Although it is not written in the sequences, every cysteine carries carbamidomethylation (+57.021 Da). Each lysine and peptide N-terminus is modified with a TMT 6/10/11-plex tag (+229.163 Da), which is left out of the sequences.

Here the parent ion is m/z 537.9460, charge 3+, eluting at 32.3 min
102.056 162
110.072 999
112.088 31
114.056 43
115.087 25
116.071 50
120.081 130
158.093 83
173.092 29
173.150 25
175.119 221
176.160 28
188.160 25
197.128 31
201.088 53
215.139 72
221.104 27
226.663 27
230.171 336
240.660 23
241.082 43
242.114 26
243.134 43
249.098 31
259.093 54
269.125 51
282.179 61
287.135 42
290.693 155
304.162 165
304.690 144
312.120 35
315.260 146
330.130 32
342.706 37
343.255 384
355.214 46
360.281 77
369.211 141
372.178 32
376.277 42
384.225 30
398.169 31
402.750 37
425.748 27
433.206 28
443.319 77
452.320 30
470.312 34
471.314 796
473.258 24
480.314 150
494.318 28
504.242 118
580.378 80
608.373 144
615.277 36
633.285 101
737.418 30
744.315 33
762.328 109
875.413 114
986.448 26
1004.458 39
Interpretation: IQHELEEAEER (possible, 50%) / LQHELEEAEER (possible, 50%)
Neutral mass: 1610.816 Da
Assignments (top candidate): 110.072 is imm. H | 471.314 is b2 | 343.255 is b1 | 230.171 is tag ion | 175.119 is y1 | 304.162 is y2 | 102.056 is imm. E | 315.260 is a1 | 608.373 is b3 | 304.690 is b3++ | 369.211 is b4++ | 504.242 is y4 | 875.413 is y7 | 762.328 is y6 | 633.285 is y5 | 158.093 is y1-NH3 | 580.378 is a3 | 443.319 is a2 | 215.139 is internal EL-CO | 259.093 is internal EE | 201.088 is internal EA | 243.134 is internal EL | 241.082 is internal EE-H2O | 287.135 is y2-NH3 | 1004.458 is y8 | 615.277 is y5-H2O | 312.120 is internal EEA-H2O | 744.315 is y6-H2O | 330.130 is internal EEA | 372.178 is internal ELE | 112.088 is imm. R-NH3 | 737.418 is b4 | 173.092 is internal EA-CO | 433.206 is y3 | 986.448 is y8-H2O

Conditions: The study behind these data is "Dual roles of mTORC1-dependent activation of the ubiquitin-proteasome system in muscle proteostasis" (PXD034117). organism=Mus musculus. Digestion: trypsin. The data come from Q Exactive HF.